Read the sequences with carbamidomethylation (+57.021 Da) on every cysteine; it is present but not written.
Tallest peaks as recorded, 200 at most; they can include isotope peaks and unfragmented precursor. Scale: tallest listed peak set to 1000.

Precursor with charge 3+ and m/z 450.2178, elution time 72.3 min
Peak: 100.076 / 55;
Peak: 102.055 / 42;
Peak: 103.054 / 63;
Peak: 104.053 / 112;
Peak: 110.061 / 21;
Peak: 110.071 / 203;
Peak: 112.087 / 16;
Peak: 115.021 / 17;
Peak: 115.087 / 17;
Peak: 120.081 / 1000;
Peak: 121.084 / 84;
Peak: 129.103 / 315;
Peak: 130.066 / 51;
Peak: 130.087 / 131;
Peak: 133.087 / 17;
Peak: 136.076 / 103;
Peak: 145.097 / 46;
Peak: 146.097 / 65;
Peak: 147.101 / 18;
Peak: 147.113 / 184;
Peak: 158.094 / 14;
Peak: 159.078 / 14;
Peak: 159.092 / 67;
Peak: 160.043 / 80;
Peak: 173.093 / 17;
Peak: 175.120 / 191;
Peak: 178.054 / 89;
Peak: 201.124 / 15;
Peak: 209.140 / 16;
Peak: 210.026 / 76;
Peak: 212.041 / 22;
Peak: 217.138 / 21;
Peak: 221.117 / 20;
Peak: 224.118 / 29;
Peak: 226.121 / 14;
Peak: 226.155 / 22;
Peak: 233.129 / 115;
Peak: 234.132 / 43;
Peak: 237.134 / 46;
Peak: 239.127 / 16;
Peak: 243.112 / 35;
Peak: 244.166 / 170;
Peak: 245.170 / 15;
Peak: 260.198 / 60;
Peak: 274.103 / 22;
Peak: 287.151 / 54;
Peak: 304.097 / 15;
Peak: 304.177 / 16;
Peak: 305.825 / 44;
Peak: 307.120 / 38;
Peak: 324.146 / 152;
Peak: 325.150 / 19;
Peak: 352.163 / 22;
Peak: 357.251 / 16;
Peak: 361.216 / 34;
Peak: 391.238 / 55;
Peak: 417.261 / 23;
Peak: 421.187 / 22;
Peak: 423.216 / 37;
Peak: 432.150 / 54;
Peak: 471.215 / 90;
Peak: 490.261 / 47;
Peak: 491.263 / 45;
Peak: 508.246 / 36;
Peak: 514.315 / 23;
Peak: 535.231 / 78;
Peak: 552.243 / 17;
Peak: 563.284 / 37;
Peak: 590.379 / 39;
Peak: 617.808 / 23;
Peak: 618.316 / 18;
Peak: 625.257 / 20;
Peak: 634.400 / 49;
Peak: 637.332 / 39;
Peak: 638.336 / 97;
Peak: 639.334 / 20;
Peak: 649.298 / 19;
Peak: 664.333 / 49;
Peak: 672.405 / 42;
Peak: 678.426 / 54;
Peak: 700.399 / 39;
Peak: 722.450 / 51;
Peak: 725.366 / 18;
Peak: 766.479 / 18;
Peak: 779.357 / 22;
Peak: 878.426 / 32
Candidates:
1) FWHVDTGDMLK (firm, 99%)
Monoisotopic mass: 1347.6282 Da | Share of listed intensity explained: 52% | Bond coverage: 8 of 10 | Protein match: Myosin F (BN1205_029490, B9QML2) | Measured neutral mass: 1347.632 Da
Annotation: 104.053 imm M; 110.071 imm H; 120.081 imm F; 121.084 imm F M+1; 129.103 y1-18; 130.087 y1-17; 147.113 y1; 159.078 internal TG; 159.092 imm W; 209.140 internal HV-28; 237.134 internal HV; 260.198 y2; 274.103 internal DTG; 304.097 internal GDM; 324.146 internal WH; 325.150 internal WH M+1; 352.163 internal HVD; 391.238 y3; 423.216 internal WHV; 471.215 b3; 508.246 y9^2; 563.284 y5; 664.333 y6; 779.357 y7; 878.426 y8

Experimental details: The origin of the sample is Toxoplasma gondii RH. Tachyzoites grown in HFF with 160 µM biotin for 18 h, lysed in RIPA; streptavidin magnetic bead capture, stringent washes, on-bead trypsin digestion; nanoLC-MS/MS on CSH C18 (2 h gradient), Q Exactive HF. The sample: strain: RH; material: tachyzoites (purified from human foreskin fibroblasts); treatment: biotin 160 µM; time: 18 h; medium: D10 medium on human foreskin fibroblasts; extract: streptavidin pull-down of biotinylated proteins, on-bead trypsin digest. Digestion: trypsin.